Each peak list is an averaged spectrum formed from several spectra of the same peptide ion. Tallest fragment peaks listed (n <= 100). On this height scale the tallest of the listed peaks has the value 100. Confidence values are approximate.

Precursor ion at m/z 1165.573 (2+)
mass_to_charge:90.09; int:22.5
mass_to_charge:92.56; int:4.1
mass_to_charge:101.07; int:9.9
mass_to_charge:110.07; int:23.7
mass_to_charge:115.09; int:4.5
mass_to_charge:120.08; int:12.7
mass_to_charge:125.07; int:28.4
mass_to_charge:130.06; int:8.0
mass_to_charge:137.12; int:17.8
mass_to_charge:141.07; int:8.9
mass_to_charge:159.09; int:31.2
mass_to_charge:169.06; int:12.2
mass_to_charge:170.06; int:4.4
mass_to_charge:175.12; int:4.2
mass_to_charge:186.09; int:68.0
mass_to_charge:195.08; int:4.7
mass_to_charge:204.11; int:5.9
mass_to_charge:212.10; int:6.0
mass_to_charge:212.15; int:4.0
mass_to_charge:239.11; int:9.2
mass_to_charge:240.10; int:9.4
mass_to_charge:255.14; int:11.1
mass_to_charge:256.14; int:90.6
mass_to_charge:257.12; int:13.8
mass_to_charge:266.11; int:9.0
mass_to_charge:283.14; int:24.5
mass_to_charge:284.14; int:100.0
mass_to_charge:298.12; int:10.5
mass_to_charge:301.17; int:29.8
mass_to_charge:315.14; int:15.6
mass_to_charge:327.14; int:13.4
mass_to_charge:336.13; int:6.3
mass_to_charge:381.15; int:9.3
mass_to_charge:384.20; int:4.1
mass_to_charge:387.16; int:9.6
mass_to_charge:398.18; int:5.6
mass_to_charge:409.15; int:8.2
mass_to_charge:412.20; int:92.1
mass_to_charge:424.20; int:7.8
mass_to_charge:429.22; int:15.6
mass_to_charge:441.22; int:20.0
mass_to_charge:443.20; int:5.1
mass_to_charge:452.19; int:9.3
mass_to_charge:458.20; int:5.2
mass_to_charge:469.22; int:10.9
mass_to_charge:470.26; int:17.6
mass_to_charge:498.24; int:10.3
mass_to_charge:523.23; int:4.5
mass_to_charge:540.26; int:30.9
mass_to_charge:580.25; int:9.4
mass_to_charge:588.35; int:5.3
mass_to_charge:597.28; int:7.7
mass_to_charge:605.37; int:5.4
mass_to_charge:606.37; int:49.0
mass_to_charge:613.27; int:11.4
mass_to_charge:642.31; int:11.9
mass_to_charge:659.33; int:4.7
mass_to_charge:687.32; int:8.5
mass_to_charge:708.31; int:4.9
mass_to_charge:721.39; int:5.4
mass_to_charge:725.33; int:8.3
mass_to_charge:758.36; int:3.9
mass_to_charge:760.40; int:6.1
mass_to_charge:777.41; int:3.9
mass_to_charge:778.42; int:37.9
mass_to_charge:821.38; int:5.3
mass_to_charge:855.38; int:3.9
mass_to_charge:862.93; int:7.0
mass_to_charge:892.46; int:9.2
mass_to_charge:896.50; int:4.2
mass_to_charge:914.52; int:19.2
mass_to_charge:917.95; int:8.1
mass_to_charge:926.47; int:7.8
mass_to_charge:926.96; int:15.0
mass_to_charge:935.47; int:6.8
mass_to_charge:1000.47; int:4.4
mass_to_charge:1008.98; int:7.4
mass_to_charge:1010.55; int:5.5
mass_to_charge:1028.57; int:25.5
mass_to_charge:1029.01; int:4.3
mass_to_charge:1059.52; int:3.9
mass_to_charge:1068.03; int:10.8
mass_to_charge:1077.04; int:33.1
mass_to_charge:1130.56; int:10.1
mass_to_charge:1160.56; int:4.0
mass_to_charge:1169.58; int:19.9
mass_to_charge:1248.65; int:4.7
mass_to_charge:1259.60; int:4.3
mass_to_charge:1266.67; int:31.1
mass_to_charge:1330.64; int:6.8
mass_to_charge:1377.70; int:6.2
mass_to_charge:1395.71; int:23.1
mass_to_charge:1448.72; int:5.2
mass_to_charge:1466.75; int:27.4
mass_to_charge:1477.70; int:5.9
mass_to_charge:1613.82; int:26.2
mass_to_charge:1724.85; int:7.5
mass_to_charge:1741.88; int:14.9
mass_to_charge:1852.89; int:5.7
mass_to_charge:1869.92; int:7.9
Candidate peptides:
* ANPWQQFAETHNK[Label:13C(6)15N(2)]GDR[Label:13C(6)15N(4)]VEGK | 90%
Calculated mass: 2329.1319 Da | Explained intensity: 19% | Cleavages seen: 5 of 19
Fragment matches:
101.07,Imm-Q
110.07,Imm-H
120.08,Imm-F
159.09,Imm-W
169.06,b2-17
186.09,b2
255.14,a3
266.11,b3-17
283.14,b3
441.22,a4
452.19,b4-17
469.22,b4
580.25,b5-17
597.28,b5
708.31,b6-17
725.33,b6
855.38,b7-17

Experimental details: The sample analysed here came from Escherichia coli. The peptide ions were fragmented by HCD.